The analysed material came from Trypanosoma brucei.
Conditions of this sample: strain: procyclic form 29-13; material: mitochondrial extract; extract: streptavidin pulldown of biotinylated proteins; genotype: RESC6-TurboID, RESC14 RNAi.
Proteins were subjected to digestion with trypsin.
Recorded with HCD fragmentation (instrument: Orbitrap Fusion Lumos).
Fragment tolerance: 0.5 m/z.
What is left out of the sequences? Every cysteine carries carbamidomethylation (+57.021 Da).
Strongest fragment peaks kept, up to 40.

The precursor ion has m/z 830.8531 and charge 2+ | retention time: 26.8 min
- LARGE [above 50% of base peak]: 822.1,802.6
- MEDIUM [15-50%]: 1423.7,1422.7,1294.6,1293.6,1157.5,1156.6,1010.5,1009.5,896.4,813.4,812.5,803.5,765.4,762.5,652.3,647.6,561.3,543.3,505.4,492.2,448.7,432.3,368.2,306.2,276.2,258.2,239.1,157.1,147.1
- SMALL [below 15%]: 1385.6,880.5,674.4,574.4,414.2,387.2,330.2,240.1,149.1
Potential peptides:
  HTEHFEDICSEEK [confident, 99%]
Modified residues: only the fixed ones
Theoretical neutral mass: 1659.6835 Da
Error: +4.9 ppm
Bonds covered: 10 of 12
Protein match: SET domain-containing protein (Tb04.1D20.170, Q57Y34)
Species: Trypanosoma brucei
Precursor neutral mass: 1659.692 Da
Order not fixed by the main ion series: I8-C9, S10-E11
What each peak is: 147.1 = y1+, 239.1 = b2+, 258.2 = y2-H2O+, 276.2 = y2+, 368.2 = b3+, 387.2 = y3-H2O+, 448.7 = b7++, 492.2 = y4+, 647.6 = y10++, 652.3 = y5+ or b5+, 762.5 = y12++, 765.4 = y6+, 822.1 = precursor-H2O++, 880.5 = y7+, 896.4 = b7+, 1009.5 = y8+, 1010.5 = y8+ M+1, 1156.6 = y9+, 1157.5 = y9+ M+1, 1293.6 = y10+, 1294.6 = y10+ M+1, 1385.6 = b11+, 1422.7 = y11+, 1423.7 = y11+ M+1